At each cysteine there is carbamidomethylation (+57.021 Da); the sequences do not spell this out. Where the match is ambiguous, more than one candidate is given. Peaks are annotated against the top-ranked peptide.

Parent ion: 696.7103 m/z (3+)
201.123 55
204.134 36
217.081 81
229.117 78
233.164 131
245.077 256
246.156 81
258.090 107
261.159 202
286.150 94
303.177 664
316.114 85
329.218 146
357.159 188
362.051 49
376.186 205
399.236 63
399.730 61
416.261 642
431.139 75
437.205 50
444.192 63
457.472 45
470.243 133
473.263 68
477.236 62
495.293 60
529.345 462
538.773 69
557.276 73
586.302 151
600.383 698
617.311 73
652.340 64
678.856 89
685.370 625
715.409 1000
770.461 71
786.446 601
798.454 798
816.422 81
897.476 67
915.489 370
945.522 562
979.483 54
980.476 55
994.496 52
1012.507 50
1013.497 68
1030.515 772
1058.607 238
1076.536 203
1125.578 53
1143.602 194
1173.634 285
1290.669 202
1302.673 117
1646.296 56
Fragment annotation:
| m/z | ion |
|---|---|
| 246.16 | y2 |
| 303.18 | y3 |
| 416.26 | y4 |
| 529.35 | y5 |
| 600.38 | y6 |
| 715.41 | y7 |
| 786.45 | y8 |
| 915.49 | y9 |
| 1030.52 | y10 |
| 1143.60 | y11 |
| 1290.67 | y12 |
| 329.22 | b3 |
| 586.30 | b5 |
| 685.37 | b6 |
| 798.45 | b7 |
| 399.73 | b7++ |
| 945.52 | b8 |
| 473.26 | b8++ |
| 1058.61 | b9 |
| 1173.63 | b10 |
| 1302.67 | b11 |
| 286.15 | y3-NH3 |
| 399.24 | y4-NH3 |
| 897.48 | y9-H2O |
| 1012.51 | y10-H2O |
| 1013.50 | y10-NH3 |
| 770.46 | a7 |
| 201.12 | int LS |
| 217.08 | int DE-CO |
| 229.12 | int LD |
| 233.16 | int IF-CO |
| 245.08 | int DE |
| 258.09 | int PC |
| 261.16 | int IF |
| 316.11 | int DEA |
| 357.16 | int PCV |
| 376.19 | int FLD |
| 431.14 | int DEAD |
| 444.19 | int SPCV |
| 470.24 | int PCVI |
| 617.31 | int PCVIF |
Best match: KLSPCVIFLDEADALLGAR (99%)
Mods: only the fixed ones
Molecular formula: C93H154N24O28S
Calculated mass: 2087.1085 Da
Error: +0.3 ppm

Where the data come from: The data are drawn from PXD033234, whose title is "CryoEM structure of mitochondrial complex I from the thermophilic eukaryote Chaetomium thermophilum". Sample species: Thermochaetoides thermophila. Recorded for this sample: material: purified mitochondrial complex I. Protein digestion was performed with trypsin. For these measurements the instrument was Orbitrap Fusion Lumos and fragmentation was done by HCD.